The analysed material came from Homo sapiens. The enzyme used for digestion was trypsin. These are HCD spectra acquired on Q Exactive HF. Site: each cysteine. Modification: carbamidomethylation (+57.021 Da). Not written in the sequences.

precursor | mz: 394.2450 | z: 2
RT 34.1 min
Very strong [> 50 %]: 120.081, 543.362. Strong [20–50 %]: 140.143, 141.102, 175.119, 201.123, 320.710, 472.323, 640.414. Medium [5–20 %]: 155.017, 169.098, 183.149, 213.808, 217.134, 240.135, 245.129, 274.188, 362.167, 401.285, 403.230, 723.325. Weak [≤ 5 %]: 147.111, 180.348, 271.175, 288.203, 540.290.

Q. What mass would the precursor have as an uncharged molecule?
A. Neutral mass: 786.475 Da; formula: (m/z − 1.00728) × 2.

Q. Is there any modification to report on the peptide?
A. None to report.

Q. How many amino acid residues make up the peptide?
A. 7 amino acid residues.

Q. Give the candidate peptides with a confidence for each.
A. FPAAILR, probability 99%

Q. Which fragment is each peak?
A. y1 175.119; y2 288.203; y3 401.285; y4 472.323; y5 543.362; y6 640.414; y6^2+ 320.710; b2 245.129; y2-17 271.175; a2 217.134; internal PA-28 141.102; internal PA 169.098; internal PAA 240.135; imm(F) 120.081

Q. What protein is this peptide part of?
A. Probable ATP-dependent RNA helicase DDX41 (DDX41, Q9UJV9), residues 188 to 194; number of other genes with the same peptide: 1.

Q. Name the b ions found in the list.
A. b2.